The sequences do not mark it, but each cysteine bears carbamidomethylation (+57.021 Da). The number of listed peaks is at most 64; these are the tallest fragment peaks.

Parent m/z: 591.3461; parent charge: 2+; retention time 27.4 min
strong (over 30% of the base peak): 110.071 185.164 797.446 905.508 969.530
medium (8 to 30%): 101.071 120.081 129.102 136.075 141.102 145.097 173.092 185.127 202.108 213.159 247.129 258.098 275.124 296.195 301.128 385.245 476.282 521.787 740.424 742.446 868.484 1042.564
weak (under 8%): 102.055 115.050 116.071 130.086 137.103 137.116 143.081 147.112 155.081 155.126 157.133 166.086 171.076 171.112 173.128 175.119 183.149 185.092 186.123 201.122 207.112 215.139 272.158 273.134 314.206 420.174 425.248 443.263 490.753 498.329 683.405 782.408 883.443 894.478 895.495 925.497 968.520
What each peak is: y1 +R[Label:13C(6)15N(4)] = 185.127; y2 +S = 272.158; y4 +IL = 498.329; y6 +GQ = 683.405; y7 +G = 740.424; y9 +AG = 868.484; y10 +T = 969.530; b2 +LV = 213.159; b3 +T = 314.206; b4 +A = 385.245; b9 = 797.446; b3-H2O = 296.195; a2 = 185.164; imm(Q) = 101.071
Putative peptide: LVTAGGGQILSR[Label:13C(6)15N(4)], 99%
PTMs: a heavy SILAC label on R12
Chemical formula: C44[13C]6H90N12[15N]4O16
Theoretical neutral mass: 1180.6803 Da
Intensity explained: 35%
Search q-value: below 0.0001
Protein: BRCA1-associated RING domain protein 1 (BARD1, Q99728)
Taxon: Homo sapiens
Observed mass: 1180.678 Da

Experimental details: The biological source of the sample is Homo sapiens. Conditions of this sample: strain: HEK293T; material: nuclear extract pull-down; extract: mononucleosome pull-down, in-gel digest; bait: H2AK119ub1 mononucleosome and unmodified H2A mononucleosome mixed. The protein sample was treated with trypsin for digestion. Recorded with HCD fragmentation (instrument: Q Exactive).